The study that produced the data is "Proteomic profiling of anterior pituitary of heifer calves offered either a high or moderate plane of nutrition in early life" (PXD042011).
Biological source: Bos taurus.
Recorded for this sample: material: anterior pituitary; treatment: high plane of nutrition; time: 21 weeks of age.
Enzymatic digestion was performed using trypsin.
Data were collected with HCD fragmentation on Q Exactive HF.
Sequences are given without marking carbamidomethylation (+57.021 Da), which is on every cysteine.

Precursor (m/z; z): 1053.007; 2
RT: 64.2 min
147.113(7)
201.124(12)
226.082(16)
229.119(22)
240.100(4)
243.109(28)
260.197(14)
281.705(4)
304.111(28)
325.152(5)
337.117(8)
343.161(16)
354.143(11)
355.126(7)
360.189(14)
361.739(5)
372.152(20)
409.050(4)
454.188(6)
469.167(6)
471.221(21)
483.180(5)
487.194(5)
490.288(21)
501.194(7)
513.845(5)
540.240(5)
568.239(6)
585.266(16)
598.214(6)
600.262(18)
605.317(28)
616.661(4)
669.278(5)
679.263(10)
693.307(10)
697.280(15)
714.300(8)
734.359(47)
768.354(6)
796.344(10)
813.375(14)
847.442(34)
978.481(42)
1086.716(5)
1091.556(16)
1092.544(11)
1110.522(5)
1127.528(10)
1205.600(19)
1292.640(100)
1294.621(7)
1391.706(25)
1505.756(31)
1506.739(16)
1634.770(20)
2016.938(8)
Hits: {"VENQENVSNLMIEDTELK": "99%"}
Modified residues: none
Monoisotopic mass: 2103.9994 Da
Bonds covered: 15 of 17
Protein match: Adenylyl cyclase-associated protein 1 (CAP1, Q3SYV4)
Position in protein: 328-345
Peak annotations: y1 = 147.113; a2 = 201.124; b2 = 229.119; NQ internal = 243.109; y2 = 260.197; b3-H2O = 325.152; b3 = 343.161; ENQ-H2O internal = 354.143; ENQ internal = 372.152; b4-NH3 = 454.188; b4 = 471.221; y4 = 490.288; ENQE internal = 501.194; b5 = 600.262; y5 = 605.317; b6-NH3 = 697.280; b6 = 714.300; y6 = 734.359; b7-NH3 = 796.344; b7 = 813.375; y7 = 847.442; y8 = 978.481; y9 = 1091.556; b10-NH3 = 1110.522; b10 = 1127.528; y10 = 1205.600; y11 = 1292.640; y12 = 1391.706; y13 = 1505.756